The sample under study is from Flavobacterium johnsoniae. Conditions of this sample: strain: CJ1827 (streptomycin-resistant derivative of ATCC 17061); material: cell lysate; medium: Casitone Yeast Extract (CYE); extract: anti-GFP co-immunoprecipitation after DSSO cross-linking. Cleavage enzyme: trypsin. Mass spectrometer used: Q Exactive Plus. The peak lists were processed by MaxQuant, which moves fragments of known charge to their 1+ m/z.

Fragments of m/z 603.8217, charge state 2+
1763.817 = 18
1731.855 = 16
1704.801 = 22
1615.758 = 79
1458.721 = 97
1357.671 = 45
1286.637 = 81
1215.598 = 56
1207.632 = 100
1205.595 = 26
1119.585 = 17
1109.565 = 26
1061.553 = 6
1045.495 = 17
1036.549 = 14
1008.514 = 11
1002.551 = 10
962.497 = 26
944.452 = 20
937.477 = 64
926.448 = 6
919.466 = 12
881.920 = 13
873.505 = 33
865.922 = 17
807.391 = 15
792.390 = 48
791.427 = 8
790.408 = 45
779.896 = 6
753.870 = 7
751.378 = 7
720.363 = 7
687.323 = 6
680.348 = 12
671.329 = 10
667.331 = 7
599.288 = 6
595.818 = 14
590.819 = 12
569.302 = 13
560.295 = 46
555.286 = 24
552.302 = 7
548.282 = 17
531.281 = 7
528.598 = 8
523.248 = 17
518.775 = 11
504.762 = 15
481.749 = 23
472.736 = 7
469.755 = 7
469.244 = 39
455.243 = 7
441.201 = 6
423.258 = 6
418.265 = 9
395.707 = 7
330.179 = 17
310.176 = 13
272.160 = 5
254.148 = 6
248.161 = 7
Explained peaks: y2 at 248.161, y4 at 418.265, y9 at 873.505, y10 at 1002.551
Proposed sequence: GFEGGDIIGITK - 90%
Modifications: none
Calculated mass: 1205.6292 Da
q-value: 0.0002
Precursor neutral mass: 1205.629 Da
Order not shown by the fragments: G1-F2, G4-I8, G9-I10, T11-K12